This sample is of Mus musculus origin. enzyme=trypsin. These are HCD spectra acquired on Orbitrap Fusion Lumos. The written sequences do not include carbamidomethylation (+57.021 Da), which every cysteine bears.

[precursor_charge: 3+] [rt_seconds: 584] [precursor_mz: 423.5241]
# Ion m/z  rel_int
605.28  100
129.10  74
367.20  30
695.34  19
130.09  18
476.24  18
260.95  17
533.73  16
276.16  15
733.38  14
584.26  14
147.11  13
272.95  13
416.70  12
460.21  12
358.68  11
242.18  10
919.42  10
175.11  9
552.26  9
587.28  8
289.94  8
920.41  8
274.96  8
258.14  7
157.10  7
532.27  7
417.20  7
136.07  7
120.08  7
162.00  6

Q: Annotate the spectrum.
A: y1-H2O at 129.10 | y1-NH3 at 130.09 | Imm-Y at 136.07 | y1 at 147.11 | a2 at 175.11 | y2-H2O at 258.14 | y6++ at 416.70 | y7++ at 460.21 | y4 at 532.27 | y8++ at 533.73 | y9-CH4SO++ at 552.26 | y9++ at 584.26 | y5 at 695.34 | y7 at 919.42

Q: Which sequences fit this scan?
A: TTM[+15.9949]SHYQQEK
Match confidence: 99%
Other contenders: none

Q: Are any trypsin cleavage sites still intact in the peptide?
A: Missed cleavages: none.